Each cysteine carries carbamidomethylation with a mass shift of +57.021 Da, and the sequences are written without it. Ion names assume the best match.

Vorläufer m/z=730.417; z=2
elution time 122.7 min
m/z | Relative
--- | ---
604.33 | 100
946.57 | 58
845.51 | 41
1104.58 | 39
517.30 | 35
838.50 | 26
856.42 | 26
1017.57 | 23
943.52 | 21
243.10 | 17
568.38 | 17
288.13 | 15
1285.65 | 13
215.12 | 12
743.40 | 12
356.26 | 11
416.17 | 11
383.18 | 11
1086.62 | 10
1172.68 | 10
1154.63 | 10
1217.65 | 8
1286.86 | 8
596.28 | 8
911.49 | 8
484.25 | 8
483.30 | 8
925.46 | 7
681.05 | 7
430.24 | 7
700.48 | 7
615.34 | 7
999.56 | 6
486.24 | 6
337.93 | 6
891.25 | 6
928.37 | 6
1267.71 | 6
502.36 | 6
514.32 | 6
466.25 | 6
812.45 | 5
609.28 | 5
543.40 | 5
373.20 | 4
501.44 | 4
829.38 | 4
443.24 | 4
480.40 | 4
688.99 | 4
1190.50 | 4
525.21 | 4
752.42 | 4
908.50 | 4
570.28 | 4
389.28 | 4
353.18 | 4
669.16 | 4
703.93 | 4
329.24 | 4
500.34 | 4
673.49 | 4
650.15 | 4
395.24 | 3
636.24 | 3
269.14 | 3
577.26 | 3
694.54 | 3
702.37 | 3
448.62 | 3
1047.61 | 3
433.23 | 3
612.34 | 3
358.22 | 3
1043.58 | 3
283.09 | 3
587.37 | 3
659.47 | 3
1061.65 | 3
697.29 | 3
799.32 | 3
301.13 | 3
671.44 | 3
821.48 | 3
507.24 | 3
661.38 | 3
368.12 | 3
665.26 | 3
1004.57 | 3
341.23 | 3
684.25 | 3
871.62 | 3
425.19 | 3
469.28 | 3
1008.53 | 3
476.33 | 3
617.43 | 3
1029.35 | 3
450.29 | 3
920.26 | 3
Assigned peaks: y2 288.13, y3 416.17, y4 517.30, y5 604.33, y7 845.51, y8 946.57, y9 1017.57, y10 1104.58, y11 1217.65, b2 243.10, b3 356.26, b4 443.24, b5 514.32, b6 615.34, b7 743.40, b8 856.42, b9 943.52, b11 1172.68, b12 1285.65, y9-H2O 999.56, y10-H2O 1086.62, b4-H2O 425.19, b8-H2O 838.50, b9-H2O 925.46, b11-H2O 1154.63, b12-H2O 1267.71, a2 215.12, a5 486.24
Suggested sequence: LELSATQISTQIR [very strong, 99%]
Calculated monoisotopic mass: 1458.8042 Da | Share of listed intensity explained: 64% | Cleavages seen: 11 of 12 | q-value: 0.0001

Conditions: The sample originates from Leishmania donovani. Recorded for this sample: strain: HU3; material: promastigote cells; time: mid-logarithmic growth phase; medium: RPMI with 10% fetal bovine serum and hemin. Enzyme: trypsin. Instrument for these spectra: LTQ Orbitrap Velos. Low-resolution MS/MS; allow 0.5 m/z on fragment masses.